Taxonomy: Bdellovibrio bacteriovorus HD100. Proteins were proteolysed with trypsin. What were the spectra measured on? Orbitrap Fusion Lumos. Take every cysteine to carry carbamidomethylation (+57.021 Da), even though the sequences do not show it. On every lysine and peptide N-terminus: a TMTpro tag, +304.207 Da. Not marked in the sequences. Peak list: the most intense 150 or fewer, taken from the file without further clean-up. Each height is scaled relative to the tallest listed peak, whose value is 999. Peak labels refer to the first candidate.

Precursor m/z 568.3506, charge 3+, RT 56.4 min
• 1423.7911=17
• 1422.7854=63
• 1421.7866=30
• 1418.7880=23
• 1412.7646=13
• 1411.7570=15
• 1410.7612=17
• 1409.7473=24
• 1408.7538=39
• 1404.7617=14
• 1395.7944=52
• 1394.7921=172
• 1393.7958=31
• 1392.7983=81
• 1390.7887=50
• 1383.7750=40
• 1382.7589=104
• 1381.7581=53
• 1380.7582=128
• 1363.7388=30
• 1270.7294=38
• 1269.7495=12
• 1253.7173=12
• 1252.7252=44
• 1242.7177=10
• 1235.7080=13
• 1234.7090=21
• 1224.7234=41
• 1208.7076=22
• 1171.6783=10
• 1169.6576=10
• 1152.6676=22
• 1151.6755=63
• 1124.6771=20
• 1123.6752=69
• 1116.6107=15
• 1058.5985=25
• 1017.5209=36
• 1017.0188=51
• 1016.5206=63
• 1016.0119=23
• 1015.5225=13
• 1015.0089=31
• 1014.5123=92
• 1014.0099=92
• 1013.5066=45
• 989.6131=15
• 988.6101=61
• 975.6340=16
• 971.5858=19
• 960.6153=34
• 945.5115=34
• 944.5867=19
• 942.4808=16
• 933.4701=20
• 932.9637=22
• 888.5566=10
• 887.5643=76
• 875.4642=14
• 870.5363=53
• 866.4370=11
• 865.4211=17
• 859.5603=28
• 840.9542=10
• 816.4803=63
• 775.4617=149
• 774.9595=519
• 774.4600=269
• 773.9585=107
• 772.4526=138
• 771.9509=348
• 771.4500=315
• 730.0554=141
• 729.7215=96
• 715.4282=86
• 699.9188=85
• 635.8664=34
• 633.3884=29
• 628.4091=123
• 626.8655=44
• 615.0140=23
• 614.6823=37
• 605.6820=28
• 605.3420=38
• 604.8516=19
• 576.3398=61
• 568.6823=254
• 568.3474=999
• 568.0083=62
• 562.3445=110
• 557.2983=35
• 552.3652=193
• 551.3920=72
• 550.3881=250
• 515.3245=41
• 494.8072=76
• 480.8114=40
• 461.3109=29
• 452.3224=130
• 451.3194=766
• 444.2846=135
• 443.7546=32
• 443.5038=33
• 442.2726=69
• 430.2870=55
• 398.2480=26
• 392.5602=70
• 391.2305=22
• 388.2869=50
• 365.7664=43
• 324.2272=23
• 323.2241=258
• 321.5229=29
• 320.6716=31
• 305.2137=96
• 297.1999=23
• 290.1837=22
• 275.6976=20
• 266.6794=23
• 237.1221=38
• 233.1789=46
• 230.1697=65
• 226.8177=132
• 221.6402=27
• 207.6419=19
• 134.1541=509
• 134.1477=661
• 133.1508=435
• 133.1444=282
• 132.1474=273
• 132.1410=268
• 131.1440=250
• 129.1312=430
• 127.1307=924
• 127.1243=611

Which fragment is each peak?
y1 451.3194
y2 552.3652
y3 715.4282
y4 816.4803
y5 945.5115
y6 1058.5985
y7 1171.6783
y8 1242.7177
b1 461.3109
b2++ 266.6794
b3++ 323.2241
b5 887.5643
b5++ 444.2846
b6 988.6101
b6++ 494.8072
b7 1151.6755
b7++ 576.3398
b8 1252.7252
b8++ 626.8655
y8-H2O 1224.7234
b2-NH3 515.3245
b3-NH3 628.4091
b5-NH3 870.5363
b6-NH3 971.5858
b8-H2O 1234.7090
a6 960.6153
a7 1123.6752
p-H2O+++ 562.3445
p+++ 568.3474
cleaved tag 305.2137
tag reporter 127.1243
tag reporter 127.1307
tag reporter 129.1312
tag reporter 131.1440
tag reporter 132.1410
tag reporter 132.1474
tag reporter 133.1444
tag reporter 133.1508
tag reporter 134.1477
tag reporter 134.1541
y1 M+1 452.3224
p+++ M+1 568.6823
b6 M+1 989.6131
a7 M+1 1124.6771
b8-H2O M+1 1235.7080

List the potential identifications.
RAILETYTK, 99%

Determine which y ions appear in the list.
y1, y2, y3, y4, y5, y6, y7 and y8.

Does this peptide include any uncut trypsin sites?
1 left uncut: after R1.

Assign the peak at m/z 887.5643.
Peak at m/z 887.5643, assigned b5: the first 5 residues (RAILE), charge 1+.

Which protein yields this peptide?
2-methylcitrate dehydratase (Bd2500, Q6MKA6), residues 276 to 284.